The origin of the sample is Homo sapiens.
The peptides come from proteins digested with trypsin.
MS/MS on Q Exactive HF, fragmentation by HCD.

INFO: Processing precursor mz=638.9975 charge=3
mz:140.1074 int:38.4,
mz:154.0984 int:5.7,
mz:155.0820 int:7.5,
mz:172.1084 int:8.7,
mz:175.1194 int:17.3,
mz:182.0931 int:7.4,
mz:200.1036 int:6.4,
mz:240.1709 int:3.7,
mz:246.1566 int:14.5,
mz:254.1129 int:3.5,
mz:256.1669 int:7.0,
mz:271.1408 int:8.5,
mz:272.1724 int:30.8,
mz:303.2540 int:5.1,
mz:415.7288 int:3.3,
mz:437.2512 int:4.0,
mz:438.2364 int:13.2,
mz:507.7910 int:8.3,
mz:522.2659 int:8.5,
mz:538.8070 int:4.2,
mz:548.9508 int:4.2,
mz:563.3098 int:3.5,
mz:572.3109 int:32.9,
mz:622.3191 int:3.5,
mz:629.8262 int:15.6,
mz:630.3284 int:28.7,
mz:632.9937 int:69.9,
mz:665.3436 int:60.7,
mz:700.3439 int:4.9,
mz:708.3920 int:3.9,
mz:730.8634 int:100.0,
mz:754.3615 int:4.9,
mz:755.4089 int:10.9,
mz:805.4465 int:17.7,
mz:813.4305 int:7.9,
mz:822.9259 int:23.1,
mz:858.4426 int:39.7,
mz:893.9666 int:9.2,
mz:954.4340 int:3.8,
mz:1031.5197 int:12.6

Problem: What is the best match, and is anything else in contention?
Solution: QAAK[+56.0262]MADEAILQERER (prob. 0.90)

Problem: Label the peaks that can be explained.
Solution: 172.1084 a2, 175.1194 y1, 182.0931 b2-H2O, 200.1036 b2, 254.1129 b3-NH3, 256.1669 int(AK[+56.0262]), 271.1408 b3, 415.7288 y6++, 437.2512 b4-H2O, 438.2364 b4-NH3, 507.7910 y8++, 548.9508 y13+++, 563.3098 y9-H2O++, 572.3109 y9++, 629.8262 y10++, 632.9937 precursor-H2O+++, 665.3436 y11++, 700.3439 y5-NH3, 730.8634 y12++, 754.3615 b7-H2O, 813.4305 y6-NH3, 822.9259 y13++, 858.4426 y14++, 893.9666 y15++, 954.4340 b9-H2O